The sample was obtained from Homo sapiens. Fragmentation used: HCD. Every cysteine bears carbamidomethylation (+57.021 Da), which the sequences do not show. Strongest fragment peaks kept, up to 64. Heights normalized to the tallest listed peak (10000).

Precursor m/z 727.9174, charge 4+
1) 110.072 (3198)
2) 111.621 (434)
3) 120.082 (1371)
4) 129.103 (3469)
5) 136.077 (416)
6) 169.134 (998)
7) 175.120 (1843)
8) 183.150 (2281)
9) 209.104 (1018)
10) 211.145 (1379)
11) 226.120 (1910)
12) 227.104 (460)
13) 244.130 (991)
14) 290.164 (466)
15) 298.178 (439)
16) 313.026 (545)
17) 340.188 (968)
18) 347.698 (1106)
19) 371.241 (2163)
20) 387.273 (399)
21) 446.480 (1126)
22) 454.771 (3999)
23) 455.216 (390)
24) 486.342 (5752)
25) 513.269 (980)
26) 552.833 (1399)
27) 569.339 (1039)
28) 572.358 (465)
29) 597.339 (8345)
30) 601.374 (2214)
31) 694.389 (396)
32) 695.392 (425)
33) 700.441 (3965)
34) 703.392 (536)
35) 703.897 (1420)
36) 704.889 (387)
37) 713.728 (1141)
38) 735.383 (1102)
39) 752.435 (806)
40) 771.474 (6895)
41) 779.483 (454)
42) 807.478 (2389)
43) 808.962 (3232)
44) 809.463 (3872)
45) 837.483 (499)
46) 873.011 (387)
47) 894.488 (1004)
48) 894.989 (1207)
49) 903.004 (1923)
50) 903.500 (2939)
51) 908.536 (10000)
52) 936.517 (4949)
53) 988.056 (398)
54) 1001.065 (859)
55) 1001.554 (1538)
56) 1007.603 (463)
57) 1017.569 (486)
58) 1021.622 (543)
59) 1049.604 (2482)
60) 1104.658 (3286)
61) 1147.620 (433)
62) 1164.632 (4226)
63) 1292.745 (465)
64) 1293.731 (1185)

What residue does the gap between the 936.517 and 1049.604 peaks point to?
The distance between the peaks is 113.087, which fits the residue mass of leucine or isoleucine (L/I), 113.084.

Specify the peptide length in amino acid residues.
It contains 26 residues.

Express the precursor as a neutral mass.
Taking the proton mass 1.00728 off the m/z and then multiplying by 4 gives 2907.640 Da.

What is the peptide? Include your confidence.
RTLPEPLELDKPISTNPVHAVDVVLR
Confidence: 0.99
Other contenders: none close

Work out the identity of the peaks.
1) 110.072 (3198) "H immonium"
2) 111.621 (434) "none"
3) 120.082 (1371) "none"
4) 129.103 (3469) "none"
5) 136.077 (416) "none"
6) 169.134 (998) "none"
7) 175.120 (1843) "y1"
8) 183.150 (2281) "int LP-CO"
9) 209.104 (1018) "int HA"
10) 211.145 (1379) "int LP"
11) 226.120 (1910) "none"
12) 227.104 (460) "int PE"
13) 244.130 (991) "int DK"
14) 290.164 (466) "b5-H2O(2+)"
15) 298.178 (439) "int PIS"
16) 313.026 (545) "none"
17) 340.188 (968) "int LPE"
18) 347.698 (1106) "b6(2+)"
19) 371.241 (2163) "b3"
20) 387.273 (399) "y3"
21) 446.480 (1126) "none"
22) 454.771 (3999) "y8(2+)"
23) 455.216 (390) "none"
24) 486.342 (5752) "y4"
25) 513.269 (980) "int PISTN"
26) 552.833 (1399) "y10(2+)"
27) 569.339 (1039) "none"
28) 572.358 (465) "none"
29) 597.339 (8345) "b5"
30) 601.374 (2214) "y5"
31) 694.389 (396) "b6"
32) 695.392 (425) "b12(2+)"
33) 700.441 (3965) "y6"
34) 703.392 (536) "none"
35) 703.897 (1420) "y13(2+)"
36) 704.889 (387) "none"
37) 713.728 (1141) "none"
38) 735.383 (1102) "none"
39) 752.435 (806) "none"
40) 771.474 (6895) "y7"
41) 779.483 (454) "a7"
42) 807.478 (2389) "b7"
43) 808.962 (3232) "y15(2+)"
44) 809.463 (3872) "y15(2+) isotope"
45) 837.483 (499) "none"
46) 873.011 (387) "y16(2+)"
47) 894.488 (1004) "b16-NH3(2+)"
48) 894.989 (1207) "b16-NH3(2+) isotope"
49) 903.004 (1923) "b16(2+)"
50) 903.500 (2939) "b16(2+) isotope"
51) 908.536 (10000) "y8"
52) 936.517 (4949) "b8"
53) 988.056 (398) "none"
54) 1001.065 (859) "b18(2+)"
55) 1001.554 (1538) "none"
56) 1007.603 (463) "y9"
57) 1017.569 (486) "none"
58) 1021.622 (543) "none"
59) 1049.604 (2482) "b9"
60) 1104.658 (3286) "y10"
61) 1147.620 (433) "b10-NH3"
62) 1164.632 (4226) "b10"
63) 1292.745 (465) "none"
64) 1293.731 (1185) "none"

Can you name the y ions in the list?
y1, y3, y4, y5, y6, y7, y8, y9, y10, y13, y15 and y16.

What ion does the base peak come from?
m/z 908.536 is due to y8, that is, the last 8 residues (HAVDVVLR), charge 1+.

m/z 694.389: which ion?
The m/z 694.389 peak is b6, meaning the first 6 residues (RTLPEP), charge 1+.